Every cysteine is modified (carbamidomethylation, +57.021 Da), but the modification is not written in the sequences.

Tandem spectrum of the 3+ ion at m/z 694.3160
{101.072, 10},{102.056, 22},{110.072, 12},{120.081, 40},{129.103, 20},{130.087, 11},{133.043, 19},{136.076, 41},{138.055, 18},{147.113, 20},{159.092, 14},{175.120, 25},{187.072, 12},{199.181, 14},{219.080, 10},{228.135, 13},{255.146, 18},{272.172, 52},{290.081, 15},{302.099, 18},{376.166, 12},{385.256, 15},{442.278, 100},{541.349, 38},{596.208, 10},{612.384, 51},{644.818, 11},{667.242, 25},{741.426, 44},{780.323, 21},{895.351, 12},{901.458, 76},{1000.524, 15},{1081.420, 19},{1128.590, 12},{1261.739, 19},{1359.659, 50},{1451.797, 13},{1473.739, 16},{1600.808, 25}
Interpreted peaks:
175.120,y1 +R
272.172,y2 +P
385.256,y3 +L
442.278,y4 +G
541.349,y5 +V
612.384,y6 +A
741.426,y7 +E
901.458,y8 +C
1000.524,y9 +V
219.080,b2 +AM[+15.9949]
596.208,b5 +FDD
667.242,b6 +A
780.323,b7 +L
895.351,b8 +D
1081.420,b10 +AD
255.146,y2-NH3
187.072,int DA
228.135,int AVG
290.081,int CE
302.099,int DDA
102.056,Imm-E
120.081,Imm-F
133.043,Imm-C(cam)
Sequence: AM[+15.9949]FDDALDADVCEAVGLPR
Match confidence: 99%
Modified residues: oxidation on M2 | Monoisotopic mass: 2079.9241 Da | Intensity explained: 68% | Bonds covered: 14 of 18 | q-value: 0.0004 | Protein: Flagellar attachment zone protein 1 conserved domain-containing protein (1F7.250, Q586D0) | Taxon: Trypanosoma brucei | Order not shown by the fragments: A1-M2, F3-D5, A9-D10

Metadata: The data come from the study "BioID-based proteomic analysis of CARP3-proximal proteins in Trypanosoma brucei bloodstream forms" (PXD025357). The sample derives from Trypanosoma brucei. Experimental condition: material: cells; time: bloodstream form. Protein cleavage by trypsin. Recorded on Q Exactive. Processing: isotope clusters collapsed and converted to charge 1; other peaks left as measured.